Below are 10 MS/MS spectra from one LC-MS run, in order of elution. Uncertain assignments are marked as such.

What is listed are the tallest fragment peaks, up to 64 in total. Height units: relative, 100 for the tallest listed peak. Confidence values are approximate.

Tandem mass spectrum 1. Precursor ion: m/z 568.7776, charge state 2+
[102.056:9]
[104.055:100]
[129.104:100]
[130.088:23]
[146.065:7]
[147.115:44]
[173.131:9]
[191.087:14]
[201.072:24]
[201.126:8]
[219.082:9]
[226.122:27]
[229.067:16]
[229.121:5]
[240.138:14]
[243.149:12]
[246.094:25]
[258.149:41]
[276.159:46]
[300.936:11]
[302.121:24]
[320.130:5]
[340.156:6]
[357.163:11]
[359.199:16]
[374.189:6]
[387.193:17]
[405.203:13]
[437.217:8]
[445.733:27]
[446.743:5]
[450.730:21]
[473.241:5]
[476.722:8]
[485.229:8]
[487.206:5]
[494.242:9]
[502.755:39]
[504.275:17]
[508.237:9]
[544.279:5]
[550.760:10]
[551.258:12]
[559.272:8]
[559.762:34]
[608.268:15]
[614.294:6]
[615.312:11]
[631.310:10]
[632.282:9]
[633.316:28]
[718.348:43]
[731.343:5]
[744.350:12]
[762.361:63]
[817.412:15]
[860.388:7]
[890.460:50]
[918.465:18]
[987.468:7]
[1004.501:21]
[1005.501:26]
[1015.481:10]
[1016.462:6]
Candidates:
1) MSTVSSANPDK [0.99]
Formula: C45H77N13O19S | Theoretical neutral mass: 1135.5179 Da | Order not shown by the fragments: P9-D10
Fragment matches:
[102.056:9] = none
[104.055:100] = immonium M
[129.104:100] = y(1)-H2O+
[130.088:23] = y(1)-NH3+
[146.065:7] = none
[147.115:44] = y(1)+
[173.131:9] = none
[191.087:14] = a(2)+
[201.072:24] = b(2)-H2O+
[201.126:8] = none
[219.082:9] = b(2)+
[226.122:27] = none
[229.067:16] = none
[229.121:5] = none
[240.138:14] = none
[243.149:12] = none
[246.094:25] = none
[258.149:41] = none
[276.159:46] = none
[300.936:11] = none
[302.121:24] = b(3)-H2O+
[320.130:5] = b(3)+
[340.156:6] = none
[357.163:11] = none
[359.199:16] = y(3)+
[374.189:6] = none
[387.193:17] = none
[405.203:13] = none
[437.217:8] = none
[445.733:27] = none
[446.743:5] = none
[450.730:21] = y(9)-H2O++
[473.241:5] = y(4)+
[476.722:8] = none
[485.229:8] = none
[487.206:5] = none
[494.242:9] = y(10)-H2O++
[502.755:39] = none
[504.275:17] = none
[508.237:9] = none
[544.279:5] = y(5)+
[550.760:10] = none
[551.258:12] = none
[559.272:8] = none
[559.762:34] = parent-H2O++
[608.268:15] = none
[614.294:6] = y(6)-NH3+
[615.312:11] = none
[631.310:10] = y(6)+
[632.282:9] = none
[633.316:28] = none
[718.348:43] = y(7)+
[731.343:5] = none
[744.350:12] = none
[762.361:63] = none
[817.412:15] = y(8)+
[860.388:7] = none
[890.460:50] = none
[918.465:18] = y(9)+
[987.468:7] = y(10)-H2O+
[1004.501:21] = none
[1005.501:26] = y(10)+
[1015.481:10] = none
[1016.462:6] = none

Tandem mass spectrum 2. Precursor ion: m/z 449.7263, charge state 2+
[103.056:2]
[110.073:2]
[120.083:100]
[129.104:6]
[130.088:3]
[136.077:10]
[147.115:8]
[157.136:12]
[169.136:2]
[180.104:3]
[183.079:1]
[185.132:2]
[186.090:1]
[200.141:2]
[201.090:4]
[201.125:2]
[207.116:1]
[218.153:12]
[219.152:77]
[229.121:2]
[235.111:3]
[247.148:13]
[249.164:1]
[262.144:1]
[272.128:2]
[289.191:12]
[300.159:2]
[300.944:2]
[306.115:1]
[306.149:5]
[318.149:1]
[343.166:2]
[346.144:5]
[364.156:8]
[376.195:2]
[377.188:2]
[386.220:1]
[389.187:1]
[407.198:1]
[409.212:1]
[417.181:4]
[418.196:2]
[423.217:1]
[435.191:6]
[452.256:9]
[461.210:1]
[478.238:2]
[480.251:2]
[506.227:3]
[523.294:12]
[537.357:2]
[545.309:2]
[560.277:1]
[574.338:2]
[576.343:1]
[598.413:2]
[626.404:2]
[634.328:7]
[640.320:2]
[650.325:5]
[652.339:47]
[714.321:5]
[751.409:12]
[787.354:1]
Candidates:
1) AISM(ox)AFDK [0.40]
2) other [0.60]
Fragment matches:
[103.056:2] = none
[110.073:2] = none
[120.083:100] = immonium F
[129.104:6] = y(1)-H2O+
[130.088:3] = y(1)-NH3+
[136.077:10] = none
[147.115:8] = y(1)+
[157.136:12] = a(2)+
[169.136:2] = none
[180.104:3] = none
[183.079:1] = none
[185.132:2] = b(2)+
[186.090:1] = none
[200.141:2] = none
[201.090:4] = none
[201.125:2] = none
[207.116:1] = none
[218.153:12] = none
[219.152:77] = none
[229.121:2] = none
[235.111:3] = none
[247.148:13] = none
[249.164:1] = none
[262.144:1] = y(2)+
[272.128:2] = none
[289.191:12] = none
[300.159:2] = none
[300.944:2] = none
[306.115:1] = internal-SM(ox)A
[306.149:5] = none
[318.149:1] = none
[343.166:2] = none
[346.144:5] = none
[364.156:8] = none
[376.195:2] = none
[377.188:2] = none
[386.220:1] = none
[389.187:1] = none
[407.198:1] = none
[409.212:1] = y(3)+
[417.181:4] = none
[418.196:2] = none
[423.217:1] = none
[435.191:6] = none
[452.256:9] = none
[461.210:1] = none
[478.238:2] = none
[480.251:2] = y(4)+
[506.227:3] = none
[523.294:12] = none
[537.357:2] = none
[545.309:2] = none
[560.277:1] = none
[574.338:2] = none
[576.343:1] = none
[598.413:2] = none
[626.404:2] = none
[634.328:7] = none
[640.320:2] = none
[650.325:5] = y(6)-CH4SO+
[652.339:47] = none
[714.321:5] = y(6)+
[751.409:12] = none
[787.354:1] = none

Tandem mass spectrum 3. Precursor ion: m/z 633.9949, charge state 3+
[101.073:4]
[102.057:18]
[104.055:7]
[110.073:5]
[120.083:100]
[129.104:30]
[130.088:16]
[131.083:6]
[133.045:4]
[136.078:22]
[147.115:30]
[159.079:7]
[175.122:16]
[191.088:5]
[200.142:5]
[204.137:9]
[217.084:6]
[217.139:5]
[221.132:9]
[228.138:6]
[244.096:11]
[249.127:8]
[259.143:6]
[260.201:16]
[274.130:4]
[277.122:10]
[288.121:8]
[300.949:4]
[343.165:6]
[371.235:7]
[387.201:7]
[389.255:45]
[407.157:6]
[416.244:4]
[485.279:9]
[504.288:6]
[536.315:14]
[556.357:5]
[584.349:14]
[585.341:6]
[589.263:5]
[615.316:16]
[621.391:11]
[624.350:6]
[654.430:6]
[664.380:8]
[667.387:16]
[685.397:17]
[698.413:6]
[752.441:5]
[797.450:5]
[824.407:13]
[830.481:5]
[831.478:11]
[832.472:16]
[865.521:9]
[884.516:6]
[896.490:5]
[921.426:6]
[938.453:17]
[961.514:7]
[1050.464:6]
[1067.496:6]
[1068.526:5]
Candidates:
1) KINEVTFENC(cam)QFEIK selected as M+1 [0.99]
Formula: C84H131N21O27S | Theoretical neutral mass: 1897.9244 Da | Order not shown by the fragments: K1-E4, F12-E13
Fragment matches:
[101.073:4] = immonium Q
[102.057:18] = immonium E
[104.055:7] = none
[110.073:5] = none
[120.083:100] = immonium F
[129.104:30] = y(1)-H2O+
[130.088:16] = y(1)-NH3+
[131.083:6] = none
[133.045:4] = immonium C(cam)
[136.078:22] = none
[147.115:30] = y(1)+
[159.079:7] = none
[175.122:16] = none
[191.088:5] = none
[200.142:5] = internal-IN-CO
[204.137:9] = none
[217.084:6] = none
[217.139:5] = none
[221.132:9] = internal-TF-CO
[228.138:6] = internal-IN
[244.096:11] = internal-NE
[249.127:8] = internal-TF
[259.143:6] = none
[260.201:16] = y(2)+
[274.130:4] = none
[277.122:10] = internal-FE
[288.121:8] = none
[300.949:4] = none
[343.165:6] = internal-NEV
[371.235:7] = y(3)-H2O+
[387.201:7] = none
[389.255:45] = none
[407.157:6] = none
[416.244:4] = none
[485.279:9] = b(4)+
[504.288:6] = none
[536.315:14] = y(4)+
[556.357:5] = a(5)+
[584.349:14] = b(5)+
[585.341:6] = none
[589.263:5] = none
[615.316:16] = none
[621.391:11] = none
[624.350:6] = none
[654.430:6] = none
[664.380:8] = y(5)+
[667.387:16] = b(6)-H2O+
[685.397:17] = b(6)+
[698.413:6] = none
[752.441:5] = none
[797.450:5] = none
[824.407:13] = y(6)+
[830.481:5] = none
[831.478:11] = none
[832.472:16] = b(7)+
[865.521:9] = none
[884.516:6] = none
[896.490:5] = none
[921.426:6] = y(7)-NH3+
[938.453:17] = y(7)+
[961.514:7] = b(8)+
[1050.464:6] = y(8)-NH3+
[1067.496:6] = y(8)+
[1068.526:5] = none

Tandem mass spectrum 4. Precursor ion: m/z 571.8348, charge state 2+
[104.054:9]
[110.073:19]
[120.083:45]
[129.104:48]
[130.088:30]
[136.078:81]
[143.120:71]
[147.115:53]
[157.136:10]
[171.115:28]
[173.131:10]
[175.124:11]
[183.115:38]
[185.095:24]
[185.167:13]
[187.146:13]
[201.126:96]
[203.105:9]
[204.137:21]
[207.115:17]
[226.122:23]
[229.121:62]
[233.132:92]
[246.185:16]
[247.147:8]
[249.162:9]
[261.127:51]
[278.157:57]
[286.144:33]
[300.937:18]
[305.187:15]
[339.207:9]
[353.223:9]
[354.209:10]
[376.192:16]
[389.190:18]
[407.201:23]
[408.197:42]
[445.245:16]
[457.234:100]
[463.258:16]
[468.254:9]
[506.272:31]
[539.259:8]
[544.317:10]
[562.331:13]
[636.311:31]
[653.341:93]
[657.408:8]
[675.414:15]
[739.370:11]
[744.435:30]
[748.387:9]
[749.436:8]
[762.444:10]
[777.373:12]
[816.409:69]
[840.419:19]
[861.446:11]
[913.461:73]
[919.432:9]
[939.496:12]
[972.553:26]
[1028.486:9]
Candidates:
1) GIDIS(-h2o)LVSATGK [0.85]
2) other [0.15]
Formula: C50H87N13O17 | Theoretical neutral mass: 1141.6343 Da | Order not shown by the fragments: G1-I2, S8-A9
Fragment matches:
[104.054:9] = none
[110.073:19] = none
[120.083:45] = none
[129.104:48] = y(1)-H2O+
[130.088:30] = y(1)-NH3+
[136.078:81] = none
[143.120:71] = a(2)+
[147.115:53] = y(1)+
[157.136:10] = none
[171.115:28] = b(2)+
[173.131:10] = none
[175.124:11] = none
[183.115:38] = none
[185.095:24] = none
[185.167:13] = none
[187.146:13] = none
[201.126:96] = none
[203.105:9] = none
[204.137:21] = y(2)+
[207.115:17] = none
[226.122:23] = none
[229.121:62] = none
[233.132:92] = none
[246.185:16] = none
[247.147:8] = none
[249.162:9] = none
[261.127:51] = none
[278.157:57] = none
[286.144:33] = b(3)+
[300.937:18] = none
[305.187:15] = y(3)+
[339.207:9] = none
[353.223:9] = none
[354.209:10] = none
[376.192:16] = none
[389.190:18] = none
[407.201:23] = none
[408.197:42] = none
[445.245:16] = y(5)-H2O+
[457.234:100] = none
[463.258:16] = y(5)+
[468.254:9] = b(5)+
[506.272:31] = none
[539.259:8] = none
[544.317:10] = y(6)-H2O+
[562.331:13] = y(6)+
[636.311:31] = none
[653.341:93] = none
[657.408:8] = y(7)-H2O+
[675.414:15] = y(7)+
[739.370:11] = none
[744.435:30] = y(8)+
[748.387:9] = none
[749.436:8] = b(8)-H2O+
[762.444:10] = none
[777.373:12] = none
[816.409:69] = none
[840.419:19] = none
[861.446:11] = none
[913.461:73] = none
[919.432:9] = none
[939.496:12] = none
[972.553:26] = y(10)+
[1028.486:9] = none

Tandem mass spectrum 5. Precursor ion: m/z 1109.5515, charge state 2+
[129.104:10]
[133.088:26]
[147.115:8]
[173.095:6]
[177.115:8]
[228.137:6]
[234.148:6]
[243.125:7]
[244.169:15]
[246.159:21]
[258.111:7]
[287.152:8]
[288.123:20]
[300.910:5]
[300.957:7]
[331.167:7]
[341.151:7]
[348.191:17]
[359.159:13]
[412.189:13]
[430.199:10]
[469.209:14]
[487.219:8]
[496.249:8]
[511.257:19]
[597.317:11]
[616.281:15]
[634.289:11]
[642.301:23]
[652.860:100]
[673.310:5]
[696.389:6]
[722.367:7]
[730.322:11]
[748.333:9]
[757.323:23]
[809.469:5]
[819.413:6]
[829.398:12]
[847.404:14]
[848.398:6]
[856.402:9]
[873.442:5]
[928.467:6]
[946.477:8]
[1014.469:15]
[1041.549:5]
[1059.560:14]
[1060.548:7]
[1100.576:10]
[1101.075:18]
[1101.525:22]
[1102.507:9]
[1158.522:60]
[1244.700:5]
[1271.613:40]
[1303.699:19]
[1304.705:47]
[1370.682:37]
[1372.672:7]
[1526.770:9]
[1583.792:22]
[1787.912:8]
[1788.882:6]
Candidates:
1) TADAAGFGGVVLGSGTVDMYNSK selected as M+1 [0.99]
Formula: C95H149N25O34S | Theoretical neutral mass: 2216.0419 Da | Order not shown by the fragments: T1-A2, G13-S14, G15-T16
Fragment matches:
[129.104:10] = y(1)-H2O+
[133.088:26] = none
[147.115:8] = y(1)+
[173.095:6] = b(2)+
[177.115:8] = none
[228.137:6] = none
[234.148:6] = y(2)+
[243.125:7] = none
[244.169:15] = none
[246.159:21] = none
[258.111:7] = internal-ADA
[287.152:8] = none
[288.123:20] = b(3)+
[300.910:5] = none
[300.957:7] = none
[331.167:7] = y(3)-NH3+
[341.151:7] = b(4)-H2O+
[348.191:17] = y(3)+
[359.159:13] = b(4)+
[412.189:13] = b(5)-H2O+
[430.199:10] = b(5)+
[469.209:14] = b(6)-H2O+
[487.219:8] = b(6)+
[496.249:8] = none
[511.257:19] = y(4)+
[597.317:11] = none
[616.281:15] = b(7)-H2O+
[634.289:11] = b(7)+
[642.301:23] = y(5)+
[652.860:100] = none
[673.310:5] = b(8)-H2O+
[696.389:6] = none
[722.367:7] = none
[730.322:11] = b(9)-H2O+
[748.333:9] = b(9)+
[757.323:23] = y(6)+
[809.469:5] = none
[819.413:6] = a(10)+
[829.398:12] = b(10)-H2O+
[847.404:14] = b(10)+
[848.398:6] = none
[856.402:9] = y(7)+
[873.442:5] = none
[928.467:6] = b(11)-H2O+
[946.477:8] = b(11)+
[1014.469:15] = y(9)+
[1041.549:5] = b(12)-H2O+
[1059.560:14] = b(12)+
[1060.548:7] = none
[1100.576:10] = none
[1101.075:18] = none
[1101.525:22] = none
[1102.507:9] = none
[1158.522:60] = y(11)+
[1244.700:5] = none
[1271.613:40] = y(12)+
[1303.699:19] = none
[1304.705:47] = none
[1370.682:37] = y(13)+
[1372.672:7] = none
[1526.770:9] = y(15)+
[1583.792:22] = y(16)+
[1787.912:8] = none
[1788.882:6] = none

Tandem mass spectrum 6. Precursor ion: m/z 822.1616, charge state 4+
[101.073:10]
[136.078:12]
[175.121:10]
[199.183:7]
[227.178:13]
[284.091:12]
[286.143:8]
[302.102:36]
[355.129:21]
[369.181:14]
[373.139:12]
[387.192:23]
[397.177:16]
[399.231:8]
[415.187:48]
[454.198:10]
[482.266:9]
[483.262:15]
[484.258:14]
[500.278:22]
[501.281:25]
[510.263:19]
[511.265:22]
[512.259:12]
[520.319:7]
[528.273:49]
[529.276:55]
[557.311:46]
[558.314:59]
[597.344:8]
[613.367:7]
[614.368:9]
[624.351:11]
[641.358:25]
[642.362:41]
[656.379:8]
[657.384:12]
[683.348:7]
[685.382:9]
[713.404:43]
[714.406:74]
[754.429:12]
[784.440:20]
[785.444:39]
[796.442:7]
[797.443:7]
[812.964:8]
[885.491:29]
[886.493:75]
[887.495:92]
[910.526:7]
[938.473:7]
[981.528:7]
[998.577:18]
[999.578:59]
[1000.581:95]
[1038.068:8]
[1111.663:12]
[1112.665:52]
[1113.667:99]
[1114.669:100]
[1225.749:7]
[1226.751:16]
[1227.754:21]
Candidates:
1) EDQVM(ox)GEGNYALAGHNMIDKDLLFSPLYK selected as M+1 [0.55]
2) other [0.45]
Fragment matches:
[101.073:10] = immonium Q
[136.078:12] = immonium Y
[175.121:10] = none
[199.183:7] = none
[227.178:13] = none
[284.091:12] = none
[286.143:8] = none
[302.102:36] = none
[355.129:21] = b(3)-H2O+
[369.181:14] = none
[373.139:12] = b(3)+
[387.192:23] = none
[397.177:16] = none
[399.231:8] = none
[415.187:48] = none
[454.198:10] = b(4)-H2O+
[482.266:9] = none
[483.262:15] = none
[484.258:14] = none
[500.278:22] = none
[501.281:25] = none
[510.263:19] = none
[511.265:22] = none
[512.259:12] = none
[520.319:7] = y(4)+
[528.273:49] = none
[529.276:55] = none
[557.311:46] = none
[558.314:59] = none
[597.344:8] = none
[613.367:7] = none
[614.368:9] = none
[624.351:11] = none
[641.358:25] = none
[642.362:41] = none
[656.379:8] = none
[657.384:12] = none
[683.348:7] = none
[685.382:9] = none
[713.404:43] = none
[714.406:74] = none
[754.429:12] = y(6)+
[784.440:20] = none
[785.444:39] = none
[796.442:7] = none
[797.443:7] = none
[812.964:8] = none
[885.491:29] = none
[886.493:75] = none
[887.495:92] = none
[910.526:7] = none
[938.473:7] = y(25)+++
[981.528:7] = y(17)++
[998.577:18] = none
[999.578:59] = none
[1000.581:95] = none
[1038.068:8] = y(18)++
[1111.663:12] = none
[1112.665:52] = none
[1113.667:99] = none
[1114.669:100] = none
[1225.749:7] = none
[1226.751:16] = none
[1227.754:21] = none

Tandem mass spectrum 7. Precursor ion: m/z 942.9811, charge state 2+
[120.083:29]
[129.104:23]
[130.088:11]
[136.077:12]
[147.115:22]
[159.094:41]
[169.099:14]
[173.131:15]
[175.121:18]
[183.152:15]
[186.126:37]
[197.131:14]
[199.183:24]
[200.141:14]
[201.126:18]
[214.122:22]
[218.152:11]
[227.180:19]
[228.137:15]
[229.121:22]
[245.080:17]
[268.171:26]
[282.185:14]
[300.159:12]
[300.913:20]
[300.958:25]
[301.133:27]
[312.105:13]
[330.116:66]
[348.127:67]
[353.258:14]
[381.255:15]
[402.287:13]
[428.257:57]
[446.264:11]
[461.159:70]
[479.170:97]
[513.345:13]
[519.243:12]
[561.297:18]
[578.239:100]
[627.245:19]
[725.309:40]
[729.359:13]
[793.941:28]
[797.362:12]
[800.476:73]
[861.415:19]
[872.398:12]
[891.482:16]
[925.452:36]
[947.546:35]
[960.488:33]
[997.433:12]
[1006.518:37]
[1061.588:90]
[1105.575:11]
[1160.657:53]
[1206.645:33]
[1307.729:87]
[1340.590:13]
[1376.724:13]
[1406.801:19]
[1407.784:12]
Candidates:
1) (fo)-MSTMVFVNFPVSDVKR [0.90]
Formula: C84H133N21O24S2 | Theoretical neutral mass: 1883.9274 Da | Order not shown by the fragments: M1-T3, P10-D13, V14-K15
Fragment matches:
[120.083:29] = immonium F
[129.104:23] = none
[130.088:11] = none
[136.077:12] = none
[147.115:22] = none
[159.094:41] = none
[169.099:14] = none
[173.131:15] = none
[175.121:18] = y(1)+
[183.152:15] = none
[186.126:37] = internal-VN-CO
[197.131:14] = internal-PV
[199.183:24] = none
[200.141:14] = none
[201.126:18] = none
[214.122:22] = internal-VN
[218.152:11] = none
[227.180:19] = none
[228.137:15] = none
[229.121:22] = none
[245.080:17] = none
[268.171:26] = none
[282.185:14] = none
[300.159:12] = none
[300.913:20] = none
[300.958:25] = none
[301.133:27] = none
[312.105:13] = none
[330.116:66] = b(3)-H2O+
[348.127:67] = b(3)+
[353.258:14] = none
[381.255:15] = none
[402.287:13] = y(3)+
[428.257:57] = none
[446.264:11] = none
[461.159:70] = b(4)-H2O+
[479.170:97] = b(4)+
[513.345:13] = none
[519.243:12] = none
[561.297:18] = none
[578.239:100] = b(5)+
[627.245:19] = none
[725.309:40] = b(6)+
[729.359:13] = none
[793.941:28] = none
[797.362:12] = none
[800.476:73] = y(7)+
[861.415:19] = none
[872.398:12] = none
[891.482:16] = none
[925.452:36] = none
[947.546:35] = y(8)+
[960.488:33] = none
[997.433:12] = none
[1006.518:37] = none
[1061.588:90] = y(9)+
[1105.575:11] = none
[1160.657:53] = y(10)+
[1206.645:33] = none
[1307.729:87] = y(11)+
[1340.590:13] = none
[1376.724:13] = none
[1406.801:19] = y(12)+
[1407.784:12] = none

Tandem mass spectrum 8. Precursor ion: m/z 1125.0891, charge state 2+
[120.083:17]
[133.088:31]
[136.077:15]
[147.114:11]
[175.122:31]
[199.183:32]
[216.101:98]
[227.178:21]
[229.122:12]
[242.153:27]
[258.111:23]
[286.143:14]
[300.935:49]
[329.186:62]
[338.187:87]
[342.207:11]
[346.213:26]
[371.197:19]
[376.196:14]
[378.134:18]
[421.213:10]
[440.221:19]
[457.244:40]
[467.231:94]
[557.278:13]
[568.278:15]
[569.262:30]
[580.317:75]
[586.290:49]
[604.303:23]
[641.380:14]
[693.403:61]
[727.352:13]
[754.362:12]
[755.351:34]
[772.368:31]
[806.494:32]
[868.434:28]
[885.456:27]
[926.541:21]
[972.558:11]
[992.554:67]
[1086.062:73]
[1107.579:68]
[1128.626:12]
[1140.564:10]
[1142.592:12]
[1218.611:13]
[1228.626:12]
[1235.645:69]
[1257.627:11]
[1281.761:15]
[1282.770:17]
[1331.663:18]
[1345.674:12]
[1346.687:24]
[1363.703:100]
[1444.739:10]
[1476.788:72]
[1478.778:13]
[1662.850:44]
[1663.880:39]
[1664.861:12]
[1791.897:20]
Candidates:
1) TNLQEWLQQDGEIIIEYR selected as M+1 [0.99]
Formula: C100H154N26O33 | Theoretical neutral mass: 2247.1172 Da | Order not shown by the fragments: T1-N2, G11-E12
Fragment matches:
[120.083:17] = none
[133.088:31] = none
[136.077:15] = immonium Y
[147.114:11] = none
[175.122:31] = y(1)+
[199.183:32] = internal-II-CO
[216.101:98] = b(2)+
[227.178:21] = internal-II
[229.122:12] = none
[242.153:27] = internal-LQ
[258.111:23] = internal-QE
[286.143:14] = none
[300.935:49] = none
[329.186:62] = b(3)+
[338.187:87] = y(2)+
[342.207:11] = none
[346.213:26] = none
[371.197:19] = internal-LQE
[376.196:14] = none
[378.134:18] = none
[421.213:10] = none
[440.221:19] = b(4)-NH3+
[457.244:40] = b(4)+
[467.231:94] = y(3)+
[557.278:13] = internal-LQEW
[568.278:15] = b(5)-H2O+
[569.262:30] = b(5)-NH3+
[580.317:75] = y(4)+
[586.290:49] = b(5)+
[604.303:23] = none
[641.380:14] = none
[693.403:61] = y(5)+
[727.352:13] = none
[754.362:12] = b(6)-H2O+
[755.351:34] = b(6)-NH3+
[772.368:31] = b(6)+
[806.494:32] = y(6)+
[868.434:28] = b(7)-NH3+
[885.456:27] = b(7)+
[926.541:21] = none
[972.558:11] = none
[992.554:67] = y(8)+
[1086.062:73] = none
[1107.579:68] = y(9)+
[1128.626:12] = none
[1140.564:10] = none
[1142.592:12] = none
[1218.611:13] = y(10)-NH3+
[1228.626:12] = none
[1235.645:69] = y(10)+
[1257.627:11] = none
[1281.761:15] = none
[1282.770:17] = none
[1331.663:18] = none
[1345.674:12] = none
[1346.687:24] = y(11)-NH3+
[1363.703:100] = y(11)+
[1444.739:10] = none
[1476.788:72] = y(12)+
[1478.778:13] = none
[1662.850:44] = none
[1663.880:39] = none
[1664.861:12] = none
[1791.897:20] = y(14)+

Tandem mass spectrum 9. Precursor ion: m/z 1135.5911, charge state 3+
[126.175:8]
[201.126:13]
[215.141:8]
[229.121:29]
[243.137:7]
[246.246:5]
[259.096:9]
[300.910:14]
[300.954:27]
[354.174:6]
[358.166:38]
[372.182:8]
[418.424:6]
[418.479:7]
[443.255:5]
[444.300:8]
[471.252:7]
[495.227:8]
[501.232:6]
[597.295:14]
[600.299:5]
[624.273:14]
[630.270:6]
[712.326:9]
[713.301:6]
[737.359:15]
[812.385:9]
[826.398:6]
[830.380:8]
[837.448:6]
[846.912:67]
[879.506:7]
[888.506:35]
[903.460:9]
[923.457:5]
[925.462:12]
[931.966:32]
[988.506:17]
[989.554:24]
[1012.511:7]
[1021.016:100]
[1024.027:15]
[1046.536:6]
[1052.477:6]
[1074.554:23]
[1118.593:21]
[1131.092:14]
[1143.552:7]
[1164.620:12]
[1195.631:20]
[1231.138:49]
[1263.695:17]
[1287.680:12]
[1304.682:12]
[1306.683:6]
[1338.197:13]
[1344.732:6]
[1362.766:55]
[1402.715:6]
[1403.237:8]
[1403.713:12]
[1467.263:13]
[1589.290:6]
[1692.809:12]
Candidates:
1) VEEIEETIAELTALGIPC(cam)EPIRIDDYTGEK selected as M+1 [0.90]
Formula: C148H239N35O54S | Theoretical neutral mass: 3402.6752 Da | Order not shown by the fragments: V1-E2, A9-E10, P17-E19, P20-D24, Y26-K30
Fragment matches:
[126.175:8] = none
[201.126:13] = a(2)+
[215.141:8] = internal-TI
[229.121:29] = b(2)+
[243.137:7] = internal-EI
[246.246:5] = none
[259.096:9] = internal-EE
[300.910:14] = none
[300.954:27] = none
[354.174:6] = internal-EEI-H2O
[358.166:38] = b(3)+
[372.182:8] = internal-EEI
[418.424:6] = none
[418.479:7] = none
[443.255:5] = a(4)+
[444.300:8] = none
[471.252:7] = b(4)+
[495.227:8] = none
[501.232:6] = none
[597.295:14] = y(5)+
[600.299:5] = b(5)+
[624.273:14] = none
[630.270:6] = none
[712.326:9] = y(6)+
[713.301:6] = none
[737.359:15] = none
[812.385:9] = b(7)-H2O+
[826.398:6] = none
[830.380:8] = b(7)+
[837.448:6] = none
[846.912:67] = y(14)++
[879.506:7] = none
[888.506:35] = none
[903.460:9] = y(15)++
[923.457:5] = y(16)-NH3++
[925.462:12] = b(8)-H2O+
[931.966:32] = y(16)++
[988.506:17] = y(17)++
[989.554:24] = none
[1012.511:7] = none
[1021.016:100] = none
[1024.027:15] = y(18)++
[1046.536:6] = none
[1052.477:6] = none
[1074.554:23] = y(19)++
[1118.593:21] = none
[1131.092:14] = y(20)++
[1143.552:7] = b(10)+
[1164.620:12] = none
[1195.631:20] = none
[1231.138:49] = y(22)++
[1263.695:17] = none
[1287.680:12] = y(23)++
[1304.682:12] = none
[1306.683:6] = y(11)+
[1338.197:13] = y(24)++
[1344.732:6] = none
[1362.766:55] = none
[1402.715:6] = y(25)++
[1403.237:8] = none
[1403.713:12] = none
[1467.263:13] = y(26)++
[1589.290:6] = none
[1692.809:12] = y(14)+

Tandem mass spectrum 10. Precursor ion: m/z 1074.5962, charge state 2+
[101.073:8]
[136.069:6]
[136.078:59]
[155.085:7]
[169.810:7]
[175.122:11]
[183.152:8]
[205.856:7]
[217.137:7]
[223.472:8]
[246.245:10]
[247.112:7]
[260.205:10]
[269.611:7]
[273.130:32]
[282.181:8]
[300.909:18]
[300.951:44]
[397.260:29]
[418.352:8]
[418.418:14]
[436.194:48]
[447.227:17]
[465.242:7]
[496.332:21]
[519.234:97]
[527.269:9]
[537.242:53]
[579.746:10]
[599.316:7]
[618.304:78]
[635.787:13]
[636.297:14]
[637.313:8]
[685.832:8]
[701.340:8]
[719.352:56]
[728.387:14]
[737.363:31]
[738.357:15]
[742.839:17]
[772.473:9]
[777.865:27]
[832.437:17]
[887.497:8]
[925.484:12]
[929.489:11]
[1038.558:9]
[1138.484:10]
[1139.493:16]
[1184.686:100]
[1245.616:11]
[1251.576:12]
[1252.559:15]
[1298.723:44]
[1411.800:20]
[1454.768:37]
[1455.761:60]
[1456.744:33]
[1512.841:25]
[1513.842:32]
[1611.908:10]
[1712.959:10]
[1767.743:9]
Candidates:
1) (fo)-MIYTVTLNPSIDYIVHLK [0.90]
Formula: C100H158N22O28S | Theoretical neutral mass: 2147.1337 Da | Order not shown by the fragments: M1-I2, P9-I11, Y13-I14, H16-K18
Fragment matches:
[101.073:8] = none
[136.069:6] = none
[136.078:59] = immonium Y
[155.085:7] = none
[169.810:7] = none
[175.122:11] = none
[183.152:8] = none
[205.856:7] = none
[217.137:7] = none
[223.472:8] = none
[246.245:10] = none
[247.112:7] = none
[260.205:10] = none
[269.611:7] = none
[273.130:32] = b(2)+
[282.181:8] = none
[300.909:18] = none
[300.951:44] = none
[397.260:29] = y(3)+
[418.352:8] = none
[418.418:14] = none
[436.194:48] = b(3)+
[447.227:17] = none
[465.242:7] = internal-YTVT
[496.332:21] = y(4)+
[519.234:97] = b(4)-H2O+
[527.269:9] = none
[537.242:53] = b(4)+
[579.746:10] = none
[599.316:7] = none
[618.304:78] = b(5)-H2O+
[635.787:13] = none
[636.297:14] = b(5)+
[637.313:8] = none
[685.832:8] = none
[701.340:8] = none
[719.352:56] = b(6)-H2O+
[728.387:14] = none
[737.363:31] = b(6)+
[738.357:15] = none
[742.839:17] = none
[772.473:9] = y(6)+
[777.865:27] = none
[832.437:17] = b(7)-H2O+
[887.497:8] = y(7)+
[925.484:12] = none
[929.489:11] = none
[1038.558:9] = none
[1138.484:10] = none
[1139.493:16] = none
[1184.686:100] = y(10)+
[1245.616:11] = none
[1251.576:12] = none
[1252.559:15] = none
[1298.723:44] = y(11)+
[1411.800:20] = y(12)+
[1454.768:37] = none
[1455.761:60] = none
[1456.744:33] = none
[1512.841:25] = y(13)+
[1513.842:32] = y(13)+ isotope
[1611.908:10] = y(14)+
[1712.959:10] = y(15)+
[1767.743:9] = none

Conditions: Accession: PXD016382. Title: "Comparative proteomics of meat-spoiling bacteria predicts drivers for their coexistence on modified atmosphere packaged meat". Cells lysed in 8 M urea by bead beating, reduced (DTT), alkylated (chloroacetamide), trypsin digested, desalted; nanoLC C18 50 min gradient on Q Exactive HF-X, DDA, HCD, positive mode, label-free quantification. Conditions of this sample: material: bacterial cells; medium: meat simulation medium; time: exponential growth phase. Cleavage enzyme: trypsin. Instrument: Q Exactive HF-X (fragmentation by HCD).